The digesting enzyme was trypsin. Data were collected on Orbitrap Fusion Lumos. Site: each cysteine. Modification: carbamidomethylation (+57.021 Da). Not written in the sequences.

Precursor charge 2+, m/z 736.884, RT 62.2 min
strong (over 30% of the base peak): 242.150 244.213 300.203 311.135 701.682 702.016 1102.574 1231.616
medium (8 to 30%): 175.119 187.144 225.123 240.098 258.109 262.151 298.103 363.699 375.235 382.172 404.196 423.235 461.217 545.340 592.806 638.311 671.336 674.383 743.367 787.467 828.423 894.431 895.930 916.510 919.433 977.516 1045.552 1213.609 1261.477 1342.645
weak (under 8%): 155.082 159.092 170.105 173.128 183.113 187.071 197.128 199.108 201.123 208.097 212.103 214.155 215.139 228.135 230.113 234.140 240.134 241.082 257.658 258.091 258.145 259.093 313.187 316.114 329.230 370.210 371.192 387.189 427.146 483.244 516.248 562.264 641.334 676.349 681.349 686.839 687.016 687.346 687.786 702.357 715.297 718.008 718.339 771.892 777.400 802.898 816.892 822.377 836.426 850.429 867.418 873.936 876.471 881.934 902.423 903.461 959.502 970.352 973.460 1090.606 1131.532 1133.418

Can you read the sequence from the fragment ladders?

Precursor: m/z 736.884; charge: 2+; neutral mass: 1471.753 Da.

The y series is read from the C-terminus and starts from water plus a proton (19.018):
y1 175.119: +156.101 = R
y2 262.151: +87.032 = S
y3 375.235: +113.084 = L/I
y5 545.340: +170.105 = a gap (could be A + V, or G + L/I, in either order)
y6 674.383: +129.043 = E
y7 787.467: +113.084 = L/I
y8 916.510: +129.043 = E
y9 1045.552: +129.042 = E
y10 1102.574: +57.022 = G
y11 1231.616: +129.042 = E
Delta (MH+ - last y): 241.14 = a gap (could be L/I + Q, in either order)

With a proton (1.007) as the starting point, the b ladder from the N-terminus reads:
b2 242.150: +241.143 = a gap (could be L/I + Q, in either order)
b3 371.192: +129.042 = E

The steps fix <241.143>EGEELE<170.105>LSR, where a mass stands for residues that they leave open. L is written for L/I.

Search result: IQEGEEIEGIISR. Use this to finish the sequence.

- IQ: calculated 241.143, observed 241.143
- GI: calculated 170.106, observed 170.105
Its calculated mass is 1471.752 Da, and the precursor gives 1471.753.

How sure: 99%
Explained peaks:
175.119 y1
262.151 y2
375.235 y3
545.340 y5
674.383 y6
787.467 y7
916.510 y8
1045.552 y9
1102.574 y10
1231.616 y11
242.150 b2
371.192 b3
1213.609 y11-H2O
1342.645 y12-NH3
671.336 y12-H2O++
225.123 b2-NH3
214.155 a2
298.103 int(EGE-H2O)
316.114 int(EGE)